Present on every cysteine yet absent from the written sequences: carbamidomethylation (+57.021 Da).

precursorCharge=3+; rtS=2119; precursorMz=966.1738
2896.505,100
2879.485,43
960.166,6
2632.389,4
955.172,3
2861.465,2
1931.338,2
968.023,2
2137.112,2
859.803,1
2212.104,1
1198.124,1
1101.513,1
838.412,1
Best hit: QHNQDLINSSKDLTVLTTKGAENLEK
Conf.: 60%
Neutral mass: 2895.500 Da
Peak labels:
b19+	2137.112
b15-H2O++	838.412
precursor-H2O+++	960.166
precursor+	2896.505

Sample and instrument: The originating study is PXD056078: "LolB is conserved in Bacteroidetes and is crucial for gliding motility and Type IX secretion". The biological source of the sample is Flavobacterium johnsoniae. Peptides were produced with trypsin as the protease. Mass spectrometer used: timsTOF Pro.